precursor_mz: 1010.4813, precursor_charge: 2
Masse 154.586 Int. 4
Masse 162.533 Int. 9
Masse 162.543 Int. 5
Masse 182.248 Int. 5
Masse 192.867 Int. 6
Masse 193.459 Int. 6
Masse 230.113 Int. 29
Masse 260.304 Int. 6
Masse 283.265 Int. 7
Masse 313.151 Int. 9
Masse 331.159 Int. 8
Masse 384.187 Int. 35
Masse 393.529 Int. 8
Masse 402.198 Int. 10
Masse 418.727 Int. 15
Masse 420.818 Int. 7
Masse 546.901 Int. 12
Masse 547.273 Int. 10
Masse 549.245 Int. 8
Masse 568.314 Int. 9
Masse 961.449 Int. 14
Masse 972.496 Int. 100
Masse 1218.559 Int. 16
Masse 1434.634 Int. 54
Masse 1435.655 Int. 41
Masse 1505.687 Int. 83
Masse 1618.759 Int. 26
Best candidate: TQTAIASEDMPNTLAEAEK
Estimated probability: 90%
Alternatives: -
Modifications: none; Formula: C83H138N22O34S; Calculated monoisotopic mass: 2018.9467 Da; Bond coverage: 8 of 18; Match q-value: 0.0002; Measured neutral mass: 2018.948 Da; Order taken from the database: T1-Q2, S7-E8, D9-M10, P11-L14, A15-K19
Peaks accounted for: 547.273 (y5); 972.496 (y9); 1218.559 (y11); 1434.634 (y13); 1505.687 (y14); 1618.759 (y15); 230.113 (b2); 331.159 (b3); 402.198 (b4); 313.151 (b3-H2O); 384.187 (b4-H2O); 568.314 (b6-H2O)

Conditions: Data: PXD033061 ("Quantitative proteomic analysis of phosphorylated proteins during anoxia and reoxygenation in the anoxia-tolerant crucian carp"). Derived from Carassius carassius. Conditions of this sample: material: brain; extract: phosphopeptides (TiO2 enrichment). Proteolytic enzyme: trypsin. Which instrument? Q Exactive.